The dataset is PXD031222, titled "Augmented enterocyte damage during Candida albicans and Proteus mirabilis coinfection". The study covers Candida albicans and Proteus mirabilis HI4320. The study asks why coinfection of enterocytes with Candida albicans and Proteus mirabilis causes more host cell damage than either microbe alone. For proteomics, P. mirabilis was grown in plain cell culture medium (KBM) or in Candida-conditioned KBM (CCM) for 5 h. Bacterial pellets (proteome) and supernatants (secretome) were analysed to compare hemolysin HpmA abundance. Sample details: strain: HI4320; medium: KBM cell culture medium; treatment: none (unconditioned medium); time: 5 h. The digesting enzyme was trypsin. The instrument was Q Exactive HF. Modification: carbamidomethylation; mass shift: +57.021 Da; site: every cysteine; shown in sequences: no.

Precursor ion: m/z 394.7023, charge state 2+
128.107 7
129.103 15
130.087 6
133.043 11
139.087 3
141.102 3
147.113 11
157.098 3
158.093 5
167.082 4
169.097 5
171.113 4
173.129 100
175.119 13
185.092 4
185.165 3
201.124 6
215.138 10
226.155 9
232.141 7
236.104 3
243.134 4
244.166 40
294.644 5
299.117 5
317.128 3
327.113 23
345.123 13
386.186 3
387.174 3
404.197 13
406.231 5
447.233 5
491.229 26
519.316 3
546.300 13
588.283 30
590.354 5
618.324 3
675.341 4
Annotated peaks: 173.129 (a2) | 244.166 (y2) | 588.283 (y5) | 491.229 (y4) | 327.113 (int(PSC-H2O)) | 129.103 (y1-H2O) | 345.123 (int(PSC)) | 404.197 (y3) | 133.043 (immonium C(cam)) | 147.113 (y1) | 226.155 (y2-H2O) | 201.124 (b2) | 130.087 (y1-NH3) | 294.644 (y5++) | 167.082 (int(PS-H2O)) | 185.092 (int(PS)) | 157.098 (int(PS-CO)) | 386.186 (precursor-NH3++) | 387.174 (y3-NH3)
Match: SLPSCPK 99%
Calculated monoisotopic mass: 787.3898 Da; Error: +0.3 ppm; Backbone bonds with an ion: 5 of 6; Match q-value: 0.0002; Protein match: Protein YjdM (phnA, B4EU22); Taxon: Proteus mirabilis